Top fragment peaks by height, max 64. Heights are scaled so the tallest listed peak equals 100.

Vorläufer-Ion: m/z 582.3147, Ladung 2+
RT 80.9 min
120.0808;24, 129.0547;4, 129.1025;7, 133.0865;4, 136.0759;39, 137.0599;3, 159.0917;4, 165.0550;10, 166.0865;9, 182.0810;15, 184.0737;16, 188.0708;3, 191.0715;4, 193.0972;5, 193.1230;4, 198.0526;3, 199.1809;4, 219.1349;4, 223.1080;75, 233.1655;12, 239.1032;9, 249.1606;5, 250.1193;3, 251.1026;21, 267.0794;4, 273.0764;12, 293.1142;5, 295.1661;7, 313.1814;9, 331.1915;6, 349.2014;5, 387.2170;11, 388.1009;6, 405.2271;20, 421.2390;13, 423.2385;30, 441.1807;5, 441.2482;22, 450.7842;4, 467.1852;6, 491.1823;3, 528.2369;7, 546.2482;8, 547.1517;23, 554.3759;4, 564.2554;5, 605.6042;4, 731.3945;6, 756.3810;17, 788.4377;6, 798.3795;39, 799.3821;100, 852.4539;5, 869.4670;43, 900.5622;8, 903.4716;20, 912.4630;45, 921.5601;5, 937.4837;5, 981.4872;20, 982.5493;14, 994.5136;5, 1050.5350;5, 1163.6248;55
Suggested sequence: LFDSRHLLY
ID confidence: 0.98
Calculated mass: 1162.6135 Da; Intensity explained: 28%; Cleavages seen: 6 of 8; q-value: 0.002; From protein: Neurofibromin (NF1, P21359); Protein positions: 1246-1254; Protein's organism: Homo sapiens; Measured neutral mass: 1162.615 Da
Assignments:
mz,ion
182.0810,y1
295.1661,y2
788.4377,y6
903.4716,y7
1050.5350,y8
756.3810,b6
869.4670,b7
982.5493,b8
233.1655,a2
1163.6248,prec
120.0808,immonium F
136.0759,immonium Y

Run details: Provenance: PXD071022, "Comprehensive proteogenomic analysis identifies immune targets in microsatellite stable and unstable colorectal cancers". The analysed material came from Homo sapiens. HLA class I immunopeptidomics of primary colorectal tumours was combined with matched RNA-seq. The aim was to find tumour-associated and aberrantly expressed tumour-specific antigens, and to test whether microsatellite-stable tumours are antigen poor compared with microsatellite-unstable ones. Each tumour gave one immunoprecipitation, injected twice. Conditions of this sample: material: primary tumor tissue (colon); clinical group: gastrointestinal stromal tumor; extract: HLA class I peptides (W6/32 immunoprecipitation). Protease treatment was omitted before the peptides were measured. The experiment used Orbitrap Ascend as its mass spectrometer.